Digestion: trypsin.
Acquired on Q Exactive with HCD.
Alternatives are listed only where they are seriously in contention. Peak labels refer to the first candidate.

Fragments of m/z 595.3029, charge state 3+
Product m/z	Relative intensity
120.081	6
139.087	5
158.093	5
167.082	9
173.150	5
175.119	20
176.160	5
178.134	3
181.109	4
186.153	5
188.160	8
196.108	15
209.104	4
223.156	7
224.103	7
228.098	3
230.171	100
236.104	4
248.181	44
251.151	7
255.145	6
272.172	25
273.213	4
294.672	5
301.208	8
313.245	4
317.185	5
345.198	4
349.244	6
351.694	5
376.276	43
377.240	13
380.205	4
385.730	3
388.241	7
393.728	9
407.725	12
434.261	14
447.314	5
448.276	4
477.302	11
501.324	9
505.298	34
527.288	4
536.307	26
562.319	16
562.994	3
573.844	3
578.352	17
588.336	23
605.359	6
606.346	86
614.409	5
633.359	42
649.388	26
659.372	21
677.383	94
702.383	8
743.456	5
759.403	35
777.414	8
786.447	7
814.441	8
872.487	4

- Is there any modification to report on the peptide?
  Yes. To report: a TMT 6/10/11-plex tag on the N-terminus, phosphorylation on S9, carbamidomethylation on C11 and a TMT 6/10/11-plex tag on K12.

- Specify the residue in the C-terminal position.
  It is lysine (K).

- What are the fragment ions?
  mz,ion
376.276,y1+ +K(tmt)
536.307,y2+ +C(cam)
633.359,y3+ +P
317.185,y3++
377.240,b1+ +(tmt)-F
434.261,b2+ +G
505.298,b3+ +A
606.346,b4+ +T
677.383,b5+ +A
814.441,b6+ +H
407.725,b6++
702.383,y4-H3PO4+
351.694,y4-H3PO4++
759.403,y5-H3PO4+
380.205,y5-H3PO4++
872.487,y6-H3PO4+
588.336,b4-H2O+
659.372,b5-H2O+
527.288,b9-H3PO4++
349.244,a1+
477.302,a3+
578.352,a4+
649.388,a5+
786.447,a6+
181.109,int AH-CO
209.104,int AH
223.156,int HL-CO
251.151,int HL
120.081,F immonium
230.171,intact tag

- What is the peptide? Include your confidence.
    (tmt)-FGATAHLGS(ph)PC(cam)K(tmt) 0.99

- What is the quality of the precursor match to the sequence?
  By calculation the m/z is 595.3037, which means an error of -1.4 ppm.